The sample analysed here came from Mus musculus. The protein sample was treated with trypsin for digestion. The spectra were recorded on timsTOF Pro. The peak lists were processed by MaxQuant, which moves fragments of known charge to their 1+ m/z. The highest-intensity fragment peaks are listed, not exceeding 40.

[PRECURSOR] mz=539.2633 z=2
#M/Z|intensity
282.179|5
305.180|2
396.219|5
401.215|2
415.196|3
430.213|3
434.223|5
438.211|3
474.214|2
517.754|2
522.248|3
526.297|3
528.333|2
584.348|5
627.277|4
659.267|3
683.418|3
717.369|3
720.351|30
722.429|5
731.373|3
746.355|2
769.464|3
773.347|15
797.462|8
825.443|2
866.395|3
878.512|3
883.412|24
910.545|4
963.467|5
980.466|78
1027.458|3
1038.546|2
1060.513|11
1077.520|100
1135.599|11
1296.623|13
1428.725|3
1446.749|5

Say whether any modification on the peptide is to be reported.
No.

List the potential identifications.
PPYATNETGK
Confidence: 99%

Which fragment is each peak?
1077.52 = p | 980.47 = y9 | 720.35 = y7 | 883.41 = y8 | 773.35 = b7 | 434.22 = y4 | 627.28 = b6-NH3 | 305.18 = y3

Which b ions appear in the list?
b7.

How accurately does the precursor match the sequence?
The calculated m/z comes out at 539.2642, for an error of -1.7 ppm.

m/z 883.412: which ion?
The annotation at m/z 883.412 is y8, which stands for the last 8 residues (YATNETGK), charge 1+.